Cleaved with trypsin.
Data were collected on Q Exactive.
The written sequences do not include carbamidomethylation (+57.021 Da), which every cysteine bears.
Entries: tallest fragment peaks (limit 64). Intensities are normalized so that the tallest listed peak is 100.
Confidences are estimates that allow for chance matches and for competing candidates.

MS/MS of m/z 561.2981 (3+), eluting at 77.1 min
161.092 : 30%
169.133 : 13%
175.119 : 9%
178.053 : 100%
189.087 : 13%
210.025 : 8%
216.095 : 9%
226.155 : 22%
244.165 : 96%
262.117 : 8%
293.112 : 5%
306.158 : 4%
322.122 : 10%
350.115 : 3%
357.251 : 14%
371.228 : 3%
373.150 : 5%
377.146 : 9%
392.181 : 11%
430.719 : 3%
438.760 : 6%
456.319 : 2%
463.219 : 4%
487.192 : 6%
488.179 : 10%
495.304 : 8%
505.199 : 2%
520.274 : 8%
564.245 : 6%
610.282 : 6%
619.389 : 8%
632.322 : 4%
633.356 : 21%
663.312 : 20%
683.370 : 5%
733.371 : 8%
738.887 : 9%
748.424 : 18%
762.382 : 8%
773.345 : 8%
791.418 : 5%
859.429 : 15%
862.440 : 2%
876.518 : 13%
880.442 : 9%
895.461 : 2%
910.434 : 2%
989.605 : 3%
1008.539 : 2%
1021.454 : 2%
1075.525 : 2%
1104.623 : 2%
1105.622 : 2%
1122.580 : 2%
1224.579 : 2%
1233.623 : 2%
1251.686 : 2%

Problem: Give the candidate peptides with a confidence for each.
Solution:
  TSQNFDIKEYVLPK: almost certain

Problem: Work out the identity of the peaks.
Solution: y2 at 244.165; y3 at 357.251; y4 at 456.319; y5 at 619.389; y6 at 748.424; y7 at 876.518; y7++ at 438.760; y8 at 989.605; y8++ at 495.304; y9 at 1104.623; y10 at 1251.686; y11++ at 683.370; b2 at 189.087; b11++ at 663.312; y2-H2O at 226.155; y12-NH3++ at 738.887; a2 at 161.092; NF internal at 262.117; EY internal at 293.112; IKE internal at 371.228; NFD internal at 377.146; EYV internal at 392.181; KEYV internal at 520.274; y9 isotope at 1105.622

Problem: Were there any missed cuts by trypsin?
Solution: The number of missed sites is 1: after K8.

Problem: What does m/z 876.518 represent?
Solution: Ion y7 is the peak at m/z 876.518: the last 7 residues (KEYVLPK), charge 1+.

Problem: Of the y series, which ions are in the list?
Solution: y2, y3, y4, y5, y6, y7, y8, y9, y10 and y11.

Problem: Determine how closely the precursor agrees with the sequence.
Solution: By calculation the m/z is 561.2980, which means an error of +0.1 ppm.